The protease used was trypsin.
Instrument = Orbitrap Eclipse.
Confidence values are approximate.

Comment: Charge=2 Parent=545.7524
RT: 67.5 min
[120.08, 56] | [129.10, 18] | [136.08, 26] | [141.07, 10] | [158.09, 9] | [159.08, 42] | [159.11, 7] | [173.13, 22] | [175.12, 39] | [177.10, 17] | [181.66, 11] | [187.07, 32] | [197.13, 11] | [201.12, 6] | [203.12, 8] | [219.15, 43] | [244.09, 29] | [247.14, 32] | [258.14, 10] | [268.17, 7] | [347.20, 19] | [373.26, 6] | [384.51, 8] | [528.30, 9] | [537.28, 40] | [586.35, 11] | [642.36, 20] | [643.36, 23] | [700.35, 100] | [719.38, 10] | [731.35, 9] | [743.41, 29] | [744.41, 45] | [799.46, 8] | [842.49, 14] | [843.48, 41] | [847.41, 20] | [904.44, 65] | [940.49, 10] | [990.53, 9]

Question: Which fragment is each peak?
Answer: y1 +R at 175.12, y3 +AT at 347.20, y4 +W[+3.9949] at 537.28, y5 +Y at 700.35, y6 +F at 847.41, y7 +G at 904.44, b2 +DA at 187.07, b3 +G at 244.09, y1-NH3 at 158.09, a2 at 159.08, imm(F) at 120.08, imm(Y) at 136.08

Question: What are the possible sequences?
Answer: DAGFYW[+3.9949]ATR [very likely]